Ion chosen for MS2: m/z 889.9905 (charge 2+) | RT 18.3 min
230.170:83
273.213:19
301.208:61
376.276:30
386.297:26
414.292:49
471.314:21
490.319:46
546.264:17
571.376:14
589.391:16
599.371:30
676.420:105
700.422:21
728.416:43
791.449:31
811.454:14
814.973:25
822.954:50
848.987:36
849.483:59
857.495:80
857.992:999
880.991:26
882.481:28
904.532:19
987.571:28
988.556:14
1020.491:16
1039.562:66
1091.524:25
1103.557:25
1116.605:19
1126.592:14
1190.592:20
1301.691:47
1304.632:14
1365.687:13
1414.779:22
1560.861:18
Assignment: [TMT6plex]-AIGQEM[Oxidation]LDSVNK[TMT6plex]
Assignment confidence: 0.99
Calculated monoisotopic mass: 1777.9650 Da
Mass error: +0.8 ppm
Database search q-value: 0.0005
Protein match: BRO1 domain-containing protein (CHLRE_01g004350v5, A0A2K3E4X9)
Taxon: Chlamydomonas reinhardtii
Measured neutral mass: 1777.966 Da
Order taken from the database: none
Peak labels: 230.170 [cleaved tag], 273.213 [a1], 301.208 [b1], 376.276 [y1], 386.297 [a2], 414.292 [b2], 471.314 [b3], 490.319 [y2], 571.376 [y3-H2O], 589.391 [y3], 599.371 [b4], 676.420 [y4], 700.422 [a5], 728.416 [b5], 791.449 [y5], 811.454 [b6-CH4SO], 857.992 [parent-CH4SO^2], 880.991 [parent-H2O^2], 904.532 [y6], 987.571 [y7-CH4SO], 1039.562 [b8-CH4SO], 1103.557 [b8], 1116.605 [y8-CH4SO], 1126.592 [b9-CH4SO], 1190.592 [b9], 1301.691 [y10-CH4SO], 1365.687 [y10], 1414.779 [y11-CH4SO]

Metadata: The origin of the sample is Chlamydomonas reinhardtii. Recorded for this sample: material: extracellular vesicles from culture medium. Digestion protease: trypsin. The instrument in this experiment was Orbitrap Fusion; ions were fragmented by HCD.